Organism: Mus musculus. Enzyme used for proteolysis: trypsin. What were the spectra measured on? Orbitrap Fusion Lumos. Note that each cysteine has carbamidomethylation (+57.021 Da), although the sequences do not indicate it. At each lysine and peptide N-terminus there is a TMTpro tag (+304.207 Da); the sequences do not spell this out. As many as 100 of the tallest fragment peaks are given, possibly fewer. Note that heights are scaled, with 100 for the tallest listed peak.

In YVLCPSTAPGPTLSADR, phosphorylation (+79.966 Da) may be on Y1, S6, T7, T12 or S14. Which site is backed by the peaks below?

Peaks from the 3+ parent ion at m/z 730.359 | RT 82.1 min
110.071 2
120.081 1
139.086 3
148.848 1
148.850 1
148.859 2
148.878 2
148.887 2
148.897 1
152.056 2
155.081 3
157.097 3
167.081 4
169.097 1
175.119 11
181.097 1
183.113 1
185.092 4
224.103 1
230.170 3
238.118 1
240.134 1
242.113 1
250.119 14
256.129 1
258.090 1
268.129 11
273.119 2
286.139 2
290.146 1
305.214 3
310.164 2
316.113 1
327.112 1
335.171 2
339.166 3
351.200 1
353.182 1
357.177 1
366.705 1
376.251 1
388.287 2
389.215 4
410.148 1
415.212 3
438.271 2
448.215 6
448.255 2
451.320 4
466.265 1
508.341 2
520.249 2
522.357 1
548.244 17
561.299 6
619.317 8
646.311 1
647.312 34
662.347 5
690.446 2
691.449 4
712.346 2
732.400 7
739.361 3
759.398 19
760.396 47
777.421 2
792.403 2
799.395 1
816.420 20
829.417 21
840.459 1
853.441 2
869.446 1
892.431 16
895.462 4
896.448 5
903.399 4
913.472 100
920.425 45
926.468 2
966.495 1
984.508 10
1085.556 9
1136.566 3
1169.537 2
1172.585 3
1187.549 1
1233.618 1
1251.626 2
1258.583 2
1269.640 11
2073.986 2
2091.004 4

Y[Phospho]VLCPSTAPGPTLSADR, with Y1 as the site. Compatible with b2 at 647.312, b3 at 760.396 and b4 at 920.425: Y1. Not compatible: S6. For b2 at 647.312, b3 at 760.396 and b4 at 920.425, Y1 gives a match and placement on T7 gives none. Y1, not T12, is consistent with b3 at 760.396, y9 at 913.472 and b4 at 920.425.

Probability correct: 99%
Peak labels: {"y9": 913.472, "b3": 760.396, "b4": 920.425, "b2": 647.312, "y8": 816.420, "y7": 759.398, "b1": 548.244, "a4": 892.431, "PST-H2O internal": 268.129, "y1": 175.119, "y13": 1269.640, "y10": 984.508, "y11": 1085.556, "a2": 619.317, "a3": 732.400, "y5": 561.299, "y4": 448.215, "y6": 662.347, "y9-NH3": 896.448, "y9-H2O": 895.462, "PS-H2O internal": 167.081, "PS internal": 185.092, "cleaved tag": 305.214, "y12": 1172.585, "PS-CO internal": 157.097, "PG internal": 155.081, "PST internal": 286.139, "b8-H2O": 1258.583, "a1": 520.249, "y13-H2O": 1251.626, "y2-NH3": 273.119, "y8-NH3": 799.395, "y10-H2O": 966.495, "b7-H2O": 1187.549, "CP internal": 258.090, "PSTA internal": 357.177, "GPT internal": 256.129, "y2": 290.146, "y3^2": 181.097, "GPT-H2O internal": 238.118, "AP internal": 169.097, "PGPT internal": 353.182, "PGPTL internal": 466.265}